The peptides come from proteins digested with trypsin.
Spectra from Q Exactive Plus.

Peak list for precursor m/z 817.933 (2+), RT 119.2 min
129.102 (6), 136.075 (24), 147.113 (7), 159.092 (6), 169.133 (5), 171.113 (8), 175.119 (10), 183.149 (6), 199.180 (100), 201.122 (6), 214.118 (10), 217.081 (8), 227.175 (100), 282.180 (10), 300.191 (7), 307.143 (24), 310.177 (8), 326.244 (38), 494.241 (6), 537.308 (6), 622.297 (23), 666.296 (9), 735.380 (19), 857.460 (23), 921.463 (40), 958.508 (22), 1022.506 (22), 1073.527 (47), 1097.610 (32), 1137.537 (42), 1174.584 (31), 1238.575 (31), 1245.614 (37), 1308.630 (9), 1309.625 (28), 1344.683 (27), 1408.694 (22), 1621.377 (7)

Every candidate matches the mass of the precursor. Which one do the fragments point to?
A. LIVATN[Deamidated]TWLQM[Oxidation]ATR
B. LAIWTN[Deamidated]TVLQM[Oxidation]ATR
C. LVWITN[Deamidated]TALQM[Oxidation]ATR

A, that is, LIVATN[Deamidated]TWLQM[Oxidation]ATR. Tally of matched b and y ions: 12 for A, 4 for B and 5 for C.

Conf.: firm
What each peak is: {"159.092": "immonium W", "171.113": "internal VA", "175.119": "y1", "199.180": "a2", "217.081": "internal TN[Deamidated]", "227.175": "b2", "326.244": "b3", "494.241": "y4", "622.297": "y5", "735.380": "y6", "857.460": "y7-CH4SO", "921.463": "y7", "958.508": "y8-CH4SO", "1022.506": "y8", "1137.537": "y9", "1174.584": "y10-CH4SO", "1238.575": "y10", "1245.614": "y11-CH4SO", "1309.625": "y11", "1344.683": "y12-CH4SO", "1408.694": "y12"}